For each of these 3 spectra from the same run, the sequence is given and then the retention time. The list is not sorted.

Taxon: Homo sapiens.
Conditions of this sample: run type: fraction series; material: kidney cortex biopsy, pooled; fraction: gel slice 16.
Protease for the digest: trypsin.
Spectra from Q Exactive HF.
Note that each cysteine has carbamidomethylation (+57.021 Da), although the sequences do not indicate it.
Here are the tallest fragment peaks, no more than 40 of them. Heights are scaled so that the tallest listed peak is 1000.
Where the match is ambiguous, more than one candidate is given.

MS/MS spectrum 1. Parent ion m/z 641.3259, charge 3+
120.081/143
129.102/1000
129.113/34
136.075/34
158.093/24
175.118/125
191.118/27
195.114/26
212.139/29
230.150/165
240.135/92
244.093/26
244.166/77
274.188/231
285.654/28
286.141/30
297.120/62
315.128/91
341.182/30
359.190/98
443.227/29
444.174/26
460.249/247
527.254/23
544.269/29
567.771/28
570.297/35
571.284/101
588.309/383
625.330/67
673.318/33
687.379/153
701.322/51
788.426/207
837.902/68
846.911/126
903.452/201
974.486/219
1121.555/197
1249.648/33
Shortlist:
#1 TKENAEKFADTVQGEVR (very strong)
Annotated peaks:
120.081/143 "immonium F"
129.102/1000 "?"
129.113/34 "immonium R"
136.075/34 "?"
158.093/24 "y1-NH3"
175.118/125 "y1"
191.118/27 "?"
195.114/26 "?"
212.139/29 "b2-H2O"
230.150/165 "b2"
240.135/92 "?"
244.093/26 "int. EN"
244.166/77 "?"
274.188/231 "y2"
285.654/28 "y5-H2O 2+"
286.141/30 "y5-NH3 2+"
297.120/62 "int. ENA-H2O"
315.128/91 "int. ENA"
341.182/30 "b3-H2O"
359.190/98 "b3"
443.227/29 "y4-NH3"
444.174/26 "int. ENAE"
460.249/247 "y4"
527.254/23 "?"
544.269/29 "b5"
567.771/28 "b10 2+"
570.297/35 "y5-H2O"
571.284/101 "y5-NH3"
588.309/383 "y5"
625.330/67 "y11 2+"
673.318/33 "b6"
687.379/153 "y6"
701.322/51 "?"
788.426/207 "y7"
837.902/68 "y15-H2O 2+"
846.911/126 "y15 2+"
903.452/201 "y8"
974.486/219 "y9"
1121.555/197 "y10"
1249.648/33 "y11"
RT (min): 36.5

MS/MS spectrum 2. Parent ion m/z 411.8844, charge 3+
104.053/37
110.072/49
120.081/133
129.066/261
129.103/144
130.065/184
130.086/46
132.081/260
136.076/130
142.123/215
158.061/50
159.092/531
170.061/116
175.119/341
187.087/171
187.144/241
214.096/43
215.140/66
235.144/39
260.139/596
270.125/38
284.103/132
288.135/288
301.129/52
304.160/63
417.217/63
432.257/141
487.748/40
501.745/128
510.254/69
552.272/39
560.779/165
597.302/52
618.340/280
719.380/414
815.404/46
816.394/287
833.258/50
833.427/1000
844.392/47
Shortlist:
#1 ITWNTWKER (very strong)
Annotated peaks:
104.053/37 "?"
110.072/49 "?"
120.081/133 "?"
129.066/261 "?"
129.103/144 "?"
130.065/184 "?"
130.086/46 "?"
132.081/260 "?"
136.076/130 "?"
142.123/215 "?"
158.061/50 "?"
159.092/531 "immonium W"
170.061/116 "?"
175.119/341 "y1"
187.087/171 "?"
187.144/241 "a2"
214.096/43 "?"
215.140/66 "b2"
235.144/39 "?"
260.139/596 "int. TW-CO"
270.125/38 "int. TW-H2O"
284.103/132 "?"
288.135/288 "int. TW"
301.129/52 "int. WN"
304.160/63 "y2"
417.217/63 "y6 2+"
432.257/141 "y3"
487.748/40 "?"
501.745/128 "y7-NH3 2+"
510.254/69 "y7 2+"
552.272/39 "y8-NH3 2+"
560.779/165 "y8 2+"
597.302/52 "?"
618.340/280 "y4"
719.380/414 "y5"
815.404/46 "y6-H2O"
816.394/287 "y6-NH3"
833.258/50 "?"
833.427/1000 "y6"
844.392/47 "?"
RT (min): 39.4

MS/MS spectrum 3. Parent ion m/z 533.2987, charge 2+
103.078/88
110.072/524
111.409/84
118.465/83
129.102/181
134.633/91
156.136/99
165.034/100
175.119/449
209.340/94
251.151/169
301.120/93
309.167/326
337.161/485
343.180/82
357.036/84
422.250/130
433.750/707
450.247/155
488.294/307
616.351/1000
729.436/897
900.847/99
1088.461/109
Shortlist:
#1 AGAHLQGGAKR (very strong)
Annotated peaks:
103.078/88 "?"
110.072/524 "immonium H"
111.409/84 "?"
118.465/83 "?"
129.102/181 "?"
134.633/91 "?"
156.136/99 "?"
165.034/100 "?"
175.119/449 "y1"
209.340/94 "?"
251.151/169 "int. HL"
301.120/93 "?"
309.167/326 "a4"
337.161/485 "b4"
343.180/82 "?"
357.036/84 "?"
422.250/130 "a5"
433.750/707 "y8 2+"
450.247/155 "b5"
488.294/307 "y5"
616.351/1000 "y6"
729.436/897 "y7"
900.847/99 "?"
1088.461/109 "?"
RT (min): 18.5